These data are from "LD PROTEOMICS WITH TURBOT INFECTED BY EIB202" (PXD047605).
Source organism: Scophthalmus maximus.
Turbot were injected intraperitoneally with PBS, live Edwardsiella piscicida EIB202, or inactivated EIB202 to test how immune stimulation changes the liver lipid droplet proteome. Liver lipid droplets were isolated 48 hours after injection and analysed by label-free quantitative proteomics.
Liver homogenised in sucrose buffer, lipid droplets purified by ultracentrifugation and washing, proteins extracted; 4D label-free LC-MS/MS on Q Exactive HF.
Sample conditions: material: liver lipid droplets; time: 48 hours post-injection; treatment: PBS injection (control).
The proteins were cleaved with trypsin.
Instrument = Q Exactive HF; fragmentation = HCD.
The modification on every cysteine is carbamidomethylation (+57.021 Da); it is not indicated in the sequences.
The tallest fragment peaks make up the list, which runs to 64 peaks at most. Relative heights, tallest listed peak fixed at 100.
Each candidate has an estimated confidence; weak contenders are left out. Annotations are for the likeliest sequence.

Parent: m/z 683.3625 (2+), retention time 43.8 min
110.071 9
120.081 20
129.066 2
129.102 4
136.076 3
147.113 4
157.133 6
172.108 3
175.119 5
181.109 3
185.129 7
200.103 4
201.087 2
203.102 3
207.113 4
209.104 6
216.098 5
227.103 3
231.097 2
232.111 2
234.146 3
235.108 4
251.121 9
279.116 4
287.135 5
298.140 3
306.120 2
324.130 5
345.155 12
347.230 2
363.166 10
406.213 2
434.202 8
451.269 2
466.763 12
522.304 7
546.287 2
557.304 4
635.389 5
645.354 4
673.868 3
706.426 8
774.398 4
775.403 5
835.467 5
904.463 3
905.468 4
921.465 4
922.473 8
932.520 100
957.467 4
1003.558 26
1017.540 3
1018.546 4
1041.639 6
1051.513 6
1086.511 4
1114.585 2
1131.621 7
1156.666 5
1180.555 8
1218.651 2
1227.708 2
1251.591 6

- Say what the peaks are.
  175.119 [y1 +R], 451.269 [y3 +YL], 522.304 [y4 +A], 635.389 [y5 +I], 706.426 [y6 +A], 835.467 [y7 +E], 932.520 [y8 +P], 466.763 [y8^2], 1003.558 [y9 +A], 1131.621 [y10 +Q], 1218.651 [y11 +S], 235.108 [b2 +FS], 363.166 [b3 +Q], 434.202 [b4 +A], 1114.585 [y10-NH3], 557.304 [y10-H2O^2], 345.155 [b3-H2O], 207.113 [a2], 172.108 [internal QA-CO], 200.103 [internal QA], 201.087 [internal EA], 216.098 [internal SQ], 227.103 [internal PE], 287.135 [internal SQA], 298.140 [internal APE], 120.081 [imm F], 136.076 [imm Y]

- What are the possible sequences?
  1) FSQAPEAIAYLR (prob. 99%)
Another precursor seems to contribute: IAEEFEVELER/2 at m/z 682.34, with 185.129 [b2], 546.287 [y4], 645.354 [y5], 774.398 [y6], 921.465 [y7]